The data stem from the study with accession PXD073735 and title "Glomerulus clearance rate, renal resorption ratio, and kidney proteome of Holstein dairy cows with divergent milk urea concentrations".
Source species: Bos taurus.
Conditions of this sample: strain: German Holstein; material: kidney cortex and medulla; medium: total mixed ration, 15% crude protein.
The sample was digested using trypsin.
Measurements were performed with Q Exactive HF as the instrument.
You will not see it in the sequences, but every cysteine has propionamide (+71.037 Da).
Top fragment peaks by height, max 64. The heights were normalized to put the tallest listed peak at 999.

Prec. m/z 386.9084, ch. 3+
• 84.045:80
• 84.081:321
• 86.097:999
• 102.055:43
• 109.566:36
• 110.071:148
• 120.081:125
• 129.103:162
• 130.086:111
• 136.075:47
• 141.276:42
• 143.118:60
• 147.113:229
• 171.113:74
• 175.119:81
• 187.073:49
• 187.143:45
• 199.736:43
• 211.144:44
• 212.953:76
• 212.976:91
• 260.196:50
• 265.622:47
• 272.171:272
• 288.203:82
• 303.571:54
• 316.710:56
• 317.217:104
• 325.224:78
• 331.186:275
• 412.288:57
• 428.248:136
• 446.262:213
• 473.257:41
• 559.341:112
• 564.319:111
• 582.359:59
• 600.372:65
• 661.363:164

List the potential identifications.
KLGLSTLEGLK (very strong)

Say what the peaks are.
| m/z | ion |
|---|---|
| 86.097 | immonium L/I |
| 84.081 | immonium K-NH3 |
| 147.113 | y1 |
| 446.262 | y4 |
| 129.103 | y1-H2O |
| 428.248 | y4-H2O |
| 559.341 | y5 |
| 130.086 | y1-NH3 |
| 317.217 | y3 |
| 84.045 | immonium E-H2O |
| 171.113 | internal LG |
| 600.372 | b6 |
| 143.118 | internal LG-CO |
| 582.359 | b6-H2O |
| 412.288 | b4 |
| 260.196 | y2 |
| 187.073 | internal EG |
| 102.055 | immonium E |

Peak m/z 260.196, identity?
The peak at m/z 260.196 is assigned to y2, which represents the last 2 residues (LK), charge 1+.

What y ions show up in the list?
y1, y2, y3, y4 and y5.

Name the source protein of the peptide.
TPD52 like 2 (TPD52L2, A0A3Q1MQD7), residues 80 to 90.

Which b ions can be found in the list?
b4 and b6.